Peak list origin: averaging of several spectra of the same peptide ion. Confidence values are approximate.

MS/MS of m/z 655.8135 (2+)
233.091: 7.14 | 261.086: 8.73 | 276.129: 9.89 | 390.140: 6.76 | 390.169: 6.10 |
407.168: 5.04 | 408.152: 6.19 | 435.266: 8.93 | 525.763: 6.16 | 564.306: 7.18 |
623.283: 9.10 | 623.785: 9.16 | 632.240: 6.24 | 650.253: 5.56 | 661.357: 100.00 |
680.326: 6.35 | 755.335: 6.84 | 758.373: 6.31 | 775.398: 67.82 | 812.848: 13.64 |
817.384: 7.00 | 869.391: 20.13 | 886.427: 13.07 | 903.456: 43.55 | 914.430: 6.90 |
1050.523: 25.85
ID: EMFQNPEFLR (very high, 99%)
Calculated mass: 1309.6125 Da
Backbone bonds with an ion: 6 of 9
Order taken from the database: E1-M2, F8-R10
Identified fragments:
m/z 233.09: a2
m/z 261.09: b2
m/z 276.13: internal FQ
m/z 390.14: b3-H2O
m/z 390.17: internal FQN
m/z 407.17: internal MFQ
m/z 408.15: b3
m/z 435.27: y3
m/z 525.76: y8^2
m/z 564.31: y4
m/z 632.24: b5-H2O
m/z 650.25: b5
m/z 661.36: y5
m/z 758.37: y6-NH3
m/z 775.40: y6
m/z 886.43: y7-NH3
m/z 903.46: y7
m/z 1050.52: y8

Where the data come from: The sample material stems from Zea mays. The method of fragmentation was CID.